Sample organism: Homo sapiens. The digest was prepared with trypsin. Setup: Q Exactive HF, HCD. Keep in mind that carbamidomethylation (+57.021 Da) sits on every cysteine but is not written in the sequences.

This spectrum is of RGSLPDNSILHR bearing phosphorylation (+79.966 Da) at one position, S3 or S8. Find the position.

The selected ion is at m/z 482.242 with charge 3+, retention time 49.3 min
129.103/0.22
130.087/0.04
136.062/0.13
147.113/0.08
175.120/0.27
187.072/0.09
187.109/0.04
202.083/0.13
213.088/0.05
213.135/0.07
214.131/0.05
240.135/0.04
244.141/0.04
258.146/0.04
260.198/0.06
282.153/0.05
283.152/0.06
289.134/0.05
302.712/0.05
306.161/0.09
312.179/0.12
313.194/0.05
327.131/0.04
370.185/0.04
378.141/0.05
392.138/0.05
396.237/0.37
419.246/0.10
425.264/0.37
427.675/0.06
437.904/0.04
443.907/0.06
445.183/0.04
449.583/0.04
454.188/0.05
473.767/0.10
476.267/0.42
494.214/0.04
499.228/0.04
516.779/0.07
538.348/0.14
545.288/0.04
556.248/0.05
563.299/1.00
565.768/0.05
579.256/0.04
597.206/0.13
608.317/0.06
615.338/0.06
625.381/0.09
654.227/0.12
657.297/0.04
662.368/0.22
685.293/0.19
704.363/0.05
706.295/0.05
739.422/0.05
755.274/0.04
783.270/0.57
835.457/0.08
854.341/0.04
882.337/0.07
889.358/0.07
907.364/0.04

The site is S3, and the peptide is written RGS[+79.9663]LPDNSILHR. Placement on S3 fits y5 2+ at 313.194, y5 at 625.381 and y6 at 739.422; placement on S8 does not.

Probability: 99%
Peaks accounted for: 425.264 = y3 | 396.237 = b4-H3PO4 | 175.120 = y1 | 538.348 = y4 | 312.179 = y2 | 625.381 = y5 | 213.135 = y3 2+ | 889.358 = b8-H2O | 283.152 = b3-H3PO4 | 608.317 = b6-H3PO4 | 313.194 = y5 2+ | 739.422 = y6 | 706.295 = b6 | 214.131 = b2 | 378.141 = S[+79.9663]LP internal | 454.188 = b8 2+ | 445.183 = b8-H2O 2+ | 449.583 = prec-H3PO4 3+ | 327.131 = PDN internal | 494.214 = b4 | 907.364 = b8